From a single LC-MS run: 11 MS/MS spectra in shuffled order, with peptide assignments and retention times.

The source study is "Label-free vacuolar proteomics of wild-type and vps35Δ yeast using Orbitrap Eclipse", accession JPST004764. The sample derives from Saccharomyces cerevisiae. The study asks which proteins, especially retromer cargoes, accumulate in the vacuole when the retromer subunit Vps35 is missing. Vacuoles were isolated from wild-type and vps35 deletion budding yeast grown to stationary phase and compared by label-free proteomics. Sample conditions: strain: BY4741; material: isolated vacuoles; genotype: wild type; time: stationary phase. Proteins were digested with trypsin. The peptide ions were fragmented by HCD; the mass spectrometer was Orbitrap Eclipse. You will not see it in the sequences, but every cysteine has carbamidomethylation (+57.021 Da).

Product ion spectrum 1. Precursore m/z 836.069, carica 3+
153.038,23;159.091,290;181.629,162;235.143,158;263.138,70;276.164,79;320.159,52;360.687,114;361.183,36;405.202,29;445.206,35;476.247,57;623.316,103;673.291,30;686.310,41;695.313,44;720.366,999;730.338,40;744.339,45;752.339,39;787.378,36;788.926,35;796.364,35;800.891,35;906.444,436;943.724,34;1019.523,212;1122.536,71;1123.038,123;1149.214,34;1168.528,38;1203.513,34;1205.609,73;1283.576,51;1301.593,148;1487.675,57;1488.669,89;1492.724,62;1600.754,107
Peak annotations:
m/z 159.091: W immonium
m/z 235.143: a2
m/z 263.138: b2
m/z 276.164: y2
m/z 320.159: b3
m/z 360.687: y6^2+
m/z 445.206: int. PFAE
m/z 476.247: y4
m/z 623.316: y5
m/z 720.366: y6
m/z 744.339: b13^2+
m/z 800.891: b14^2+
m/z 906.444: y7
m/z 1019.523: y8
m/z 1122.536: y19^2+
m/z 1123.038: y19^2+ iso1
m/z 1205.609: y9
m/z 1283.576: b12-18
m/z 1301.593: b12
m/z 1487.675: b13
m/z 1488.669: b13 iso1
m/z 1492.724: y12
m/z 1600.754: b14
Hits:
  VYGIGNCHIDTAWLWPFAETR	secure
RT: 61.7 min

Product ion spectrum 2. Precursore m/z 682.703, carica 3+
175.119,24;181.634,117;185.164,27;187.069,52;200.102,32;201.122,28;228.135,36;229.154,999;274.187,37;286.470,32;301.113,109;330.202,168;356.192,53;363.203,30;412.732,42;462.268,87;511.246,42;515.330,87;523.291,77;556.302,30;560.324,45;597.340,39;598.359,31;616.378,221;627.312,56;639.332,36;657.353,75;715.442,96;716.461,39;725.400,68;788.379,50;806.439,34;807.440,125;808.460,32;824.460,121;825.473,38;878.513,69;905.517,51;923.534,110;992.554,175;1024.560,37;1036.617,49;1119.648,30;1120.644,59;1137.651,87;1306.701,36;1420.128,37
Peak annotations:
m/z 175.119: y1
m/z 187.069: b2
m/z 301.113: b3
m/z 515.330: y5
m/z 598.359: y6-18
m/z 616.378: y6
m/z 627.312: b7
m/z 715.442: y7
m/z 878.513: y8
m/z 992.554: y9
m/z 1306.701: y13
Hits:
  GENIAAAIGASVNYVTGVIAR	secure
RT: 62.8 min

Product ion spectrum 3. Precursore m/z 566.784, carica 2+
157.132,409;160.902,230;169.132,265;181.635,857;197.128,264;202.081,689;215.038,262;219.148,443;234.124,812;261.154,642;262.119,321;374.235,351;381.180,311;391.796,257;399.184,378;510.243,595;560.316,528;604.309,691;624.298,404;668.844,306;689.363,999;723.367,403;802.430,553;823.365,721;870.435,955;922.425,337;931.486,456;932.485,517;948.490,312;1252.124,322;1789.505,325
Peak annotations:
m/z 202.081: b2
m/z 261.154: y2
m/z 374.235: y3
m/z 560.316: y4
m/z 689.363: y5
m/z 802.430: y6
m/z 931.486: y7
m/z 932.485: y7 iso1
Hits:
  SNELEWINK	secure
RT: 34.1 min

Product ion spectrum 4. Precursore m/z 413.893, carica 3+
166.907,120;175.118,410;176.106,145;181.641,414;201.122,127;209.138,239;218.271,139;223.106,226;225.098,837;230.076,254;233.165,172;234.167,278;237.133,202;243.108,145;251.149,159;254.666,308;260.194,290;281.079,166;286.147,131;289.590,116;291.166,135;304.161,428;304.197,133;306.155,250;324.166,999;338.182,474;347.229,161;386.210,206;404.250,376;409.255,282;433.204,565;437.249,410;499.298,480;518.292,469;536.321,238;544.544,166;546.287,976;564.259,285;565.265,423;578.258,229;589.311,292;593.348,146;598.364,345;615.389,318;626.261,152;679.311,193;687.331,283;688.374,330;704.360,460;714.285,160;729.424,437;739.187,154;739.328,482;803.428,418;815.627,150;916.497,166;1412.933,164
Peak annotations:
m/z 260.194: y2
m/z 306.155: b3-18
m/z 324.166: b3
m/z 338.182: int. SHI
m/z 347.229: y3
m/z 404.250: y4
m/z 409.255: a4
m/z 437.249: b4
m/z 518.292: y5
m/z 536.321: b5
m/z 593.348: b6
m/z 687.331: y7-17
m/z 704.360: y7
m/z 803.428: y8
m/z 916.497: y9
Hits:
  VSHIVGENGSIK	secure
RT: 12.5 min

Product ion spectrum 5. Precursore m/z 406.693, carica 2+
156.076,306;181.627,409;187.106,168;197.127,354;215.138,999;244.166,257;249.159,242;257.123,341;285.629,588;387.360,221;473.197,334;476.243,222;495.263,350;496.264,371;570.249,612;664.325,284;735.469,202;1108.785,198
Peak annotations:
m/z 156.076: y1
m/z 215.138: a2
m/z 257.123: y2
m/z 285.629: y5^2+
m/z 473.197: y4
m/z 570.249: y5
Hits:
  EIPSETH	secure
RT: 8.1 min

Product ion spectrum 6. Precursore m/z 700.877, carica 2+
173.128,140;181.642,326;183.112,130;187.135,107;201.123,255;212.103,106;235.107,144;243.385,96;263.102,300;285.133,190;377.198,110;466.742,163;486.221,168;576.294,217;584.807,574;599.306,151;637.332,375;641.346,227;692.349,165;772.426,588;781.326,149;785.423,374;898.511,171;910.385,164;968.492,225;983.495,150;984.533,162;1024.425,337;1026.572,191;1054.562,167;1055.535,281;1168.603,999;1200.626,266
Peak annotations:
m/z 173.128: a2
m/z 183.112: b2-18
m/z 201.123: b2
m/z 212.103: int. PN
m/z 486.221: b5-17
m/z 576.294: b11-17^2+
m/z 584.807: b11^2+
m/z 599.306: b6-17
m/z 641.346: b12^2+
m/z 772.426: b7
m/z 785.423: y7
m/z 898.511: y8
m/z 1026.572: y9
m/z 1054.562: b10
m/z 1168.603: b11
m/z 1200.626: y11
Hits:
  LSSSQLRPNANIT	secure
RT: 26.3 min

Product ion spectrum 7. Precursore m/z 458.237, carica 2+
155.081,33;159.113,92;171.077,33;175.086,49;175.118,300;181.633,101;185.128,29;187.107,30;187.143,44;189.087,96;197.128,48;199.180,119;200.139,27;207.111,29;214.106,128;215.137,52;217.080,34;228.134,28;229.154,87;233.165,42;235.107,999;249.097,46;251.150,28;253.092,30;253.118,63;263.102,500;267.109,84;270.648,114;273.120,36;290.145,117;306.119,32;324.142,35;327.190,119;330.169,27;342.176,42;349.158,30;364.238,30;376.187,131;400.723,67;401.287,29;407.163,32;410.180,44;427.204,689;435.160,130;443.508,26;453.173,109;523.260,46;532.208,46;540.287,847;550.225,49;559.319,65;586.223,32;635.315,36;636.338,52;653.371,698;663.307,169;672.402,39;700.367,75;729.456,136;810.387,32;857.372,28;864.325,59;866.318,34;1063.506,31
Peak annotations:
m/z 175.118: y1
m/z 235.107: a2
m/z 251.150: int. IH
m/z 253.092: int. HD
m/z 263.102: b2
m/z 270.648: y4^2+
m/z 273.120: y2-17
m/z 290.145: y2
m/z 327.190: y5^2+
m/z 376.187: b3
m/z 400.723: y6^2+
m/z 410.180: y3-17
m/z 427.204: y3
m/z 523.260: y4-17
m/z 540.287: y4
m/z 653.371: y5
Hits:
  DFLIHDR	secure
RT: 23.5 min

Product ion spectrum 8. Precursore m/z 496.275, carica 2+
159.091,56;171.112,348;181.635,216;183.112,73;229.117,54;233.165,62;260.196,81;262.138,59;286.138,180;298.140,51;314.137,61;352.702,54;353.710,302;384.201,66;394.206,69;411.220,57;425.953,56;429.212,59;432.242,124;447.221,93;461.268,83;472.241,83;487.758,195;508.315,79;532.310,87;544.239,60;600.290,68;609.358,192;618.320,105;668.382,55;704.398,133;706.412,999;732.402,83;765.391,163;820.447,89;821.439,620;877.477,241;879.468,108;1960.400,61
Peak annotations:
m/z 171.112: b2
m/z 229.117: int. LD
m/z 260.196: y2
m/z 286.138: b3
m/z 314.137: int. DPT
m/z 353.710: y6^2+
m/z 411.220: y7^2+
m/z 447.221: int. PTTF
m/z 487.758: parent-17^2+
m/z 508.315: y4
m/z 609.358: y5
m/z 706.412: y6
m/z 821.439: y7
Hits:
  GLDPTTFIK	secure
RT: 42.6 min

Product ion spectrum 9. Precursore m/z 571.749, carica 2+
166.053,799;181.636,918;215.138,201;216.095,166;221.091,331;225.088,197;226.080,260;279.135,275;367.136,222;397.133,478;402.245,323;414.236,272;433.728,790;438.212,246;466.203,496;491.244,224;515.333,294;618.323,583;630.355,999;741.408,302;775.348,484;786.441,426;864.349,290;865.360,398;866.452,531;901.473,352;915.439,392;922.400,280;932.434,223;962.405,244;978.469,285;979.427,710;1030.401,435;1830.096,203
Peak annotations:
m/z 166.053: y1
m/z 215.138: y2-64
m/z 221.091: b2
m/z 279.135: y2
m/z 775.348: y7
m/z 864.349: b8
m/z 922.400: y8
m/z 962.405: y9-17
m/z 979.427: y9
Hits:
  YGFSTHGNLM(+15.99)	secure
RT: 25.6 min

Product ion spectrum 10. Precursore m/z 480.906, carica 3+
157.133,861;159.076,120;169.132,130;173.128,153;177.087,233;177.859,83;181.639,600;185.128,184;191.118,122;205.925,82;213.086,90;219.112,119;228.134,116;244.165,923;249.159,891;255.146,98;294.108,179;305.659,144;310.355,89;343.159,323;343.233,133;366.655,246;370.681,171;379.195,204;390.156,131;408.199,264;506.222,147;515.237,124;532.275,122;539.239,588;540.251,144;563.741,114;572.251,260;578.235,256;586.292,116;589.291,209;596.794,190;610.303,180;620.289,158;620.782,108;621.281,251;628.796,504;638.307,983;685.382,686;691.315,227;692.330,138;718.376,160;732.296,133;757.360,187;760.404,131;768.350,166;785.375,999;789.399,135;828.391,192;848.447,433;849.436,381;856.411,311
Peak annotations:
m/z 157.133: a2
m/z 185.128: b2
m/z 294.108: y2
m/z 506.222: y8-18^2+
m/z 515.237: y8^2+
m/z 540.251: y9-64^2+
m/z 563.741: y9-17^2+
m/z 572.251: y9^2+
m/z 578.235: y4
m/z 596.794: y10-64^2+
m/z 620.289: y10-17^2+
m/z 628.796: y10^2+
m/z 691.315: y5
m/z 828.391: y6
Hits:
  ALLNNSHLFHQM(+15.99)	secure
RT: 29.2 min

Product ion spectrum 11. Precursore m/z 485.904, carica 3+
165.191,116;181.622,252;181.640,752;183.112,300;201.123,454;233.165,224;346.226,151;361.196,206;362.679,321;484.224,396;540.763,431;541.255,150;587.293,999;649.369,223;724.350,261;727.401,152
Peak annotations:
m/z 201.123: a2
m/z 361.196: y2
m/z 362.679: y5^2+
m/z 484.224: y7^2+
m/z 540.763: y8^2+
m/z 587.293: y4
m/z 724.350: y5
Hits:
  EVFLNEHPEWR	secure
RT: 35.1 min